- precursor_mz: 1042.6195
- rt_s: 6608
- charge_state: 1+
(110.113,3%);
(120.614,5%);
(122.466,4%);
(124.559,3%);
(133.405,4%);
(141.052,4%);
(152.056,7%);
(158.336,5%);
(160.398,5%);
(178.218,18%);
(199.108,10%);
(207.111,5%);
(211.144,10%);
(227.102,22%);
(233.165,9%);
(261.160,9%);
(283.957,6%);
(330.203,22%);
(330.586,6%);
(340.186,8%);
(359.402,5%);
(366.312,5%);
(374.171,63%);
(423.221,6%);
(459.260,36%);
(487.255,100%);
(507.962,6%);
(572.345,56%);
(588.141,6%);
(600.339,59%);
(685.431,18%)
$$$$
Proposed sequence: IPEFIIPTL
Posterior probability: 0.98
Other contenders: none found
Mass error: +1.1 ppm
Share of listed intensity explained: 80%
Backbone bonds with an ion: 5 of 8
From protein: Apolipoprotein B-100 (APOB, P04114)
Position in protein: 2718-2726
Species: Homo sapiens
Measured neutral mass: 1041.612 Da
Fragment annotation: internal PT = 199.108, b2 = 211.144, internal PE = 227.102, internal FI-CO = 233.165, internal FI = 261.160, y3 = 330.203, b3 = 340.186, internal PEF = 374.171, a4 = 459.260, b4 = 487.255, a5 = 572.345, b5 = 600.339, y6-H2O = 685.431

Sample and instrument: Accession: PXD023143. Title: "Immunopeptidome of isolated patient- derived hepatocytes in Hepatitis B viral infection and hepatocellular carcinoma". Biological source: Homo sapiens. The sample: extract: HLA-I bound peptides (immunoprecipitation). The analysis was done without digesting the sample with a protease. Acquisition details: instrument Orbitrap Fusion Lumos, fragmentation HCD.